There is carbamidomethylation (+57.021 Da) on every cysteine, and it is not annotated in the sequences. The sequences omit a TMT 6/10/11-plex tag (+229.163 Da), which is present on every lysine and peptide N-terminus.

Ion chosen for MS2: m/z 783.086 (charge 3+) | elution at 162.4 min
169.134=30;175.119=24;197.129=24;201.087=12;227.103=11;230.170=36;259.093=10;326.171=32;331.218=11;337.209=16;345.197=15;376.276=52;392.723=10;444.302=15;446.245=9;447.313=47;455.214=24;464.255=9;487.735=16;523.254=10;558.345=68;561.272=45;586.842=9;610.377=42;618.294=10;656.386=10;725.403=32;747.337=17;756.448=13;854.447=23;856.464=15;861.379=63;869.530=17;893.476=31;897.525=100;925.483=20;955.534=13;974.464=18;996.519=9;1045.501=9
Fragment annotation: y1 +K 376.276; y2 +A 447.313; y3 +Y 610.377; y4 +D 725.403; y5 +E 854.447; y6 +A 925.483; y7 +A 996.519; b1 +T 331.218; b2 +I 444.302; b3 +N 558.345; b6 +PEL 897.525; a6 869.530; int(PV-28) 169.134; int(PV) 197.129; int(EA) 201.087; int(PE) 227.103; int(EE) 259.093; int(PVE) 326.171; int(PVEE) 455.214; whole tag 230.170
Putative peptide: TINPELPVEEAAEDYAK
Assignment confidence: confident
PTMs: only the fixed ones
Calculated monoisotopic mass: 2346.2361 Da
Explained intensity: 63%
Bonds covered: 11 of 16
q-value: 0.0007
Termini: one end was not made by the enzyme

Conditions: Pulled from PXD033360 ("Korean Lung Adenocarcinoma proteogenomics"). Sample species: Homo sapiens. Conditions of this sample: material: lung tissue; clinical group: never-smoker lung adenocarcinoma without EGFR or ALK alteration; extract: tryptic peptides, high-pH reversed-phase fraction, global proteome; fraction: 17. Digestion enzyme: trypsin. These are HCD spectra acquired on Q Exactive.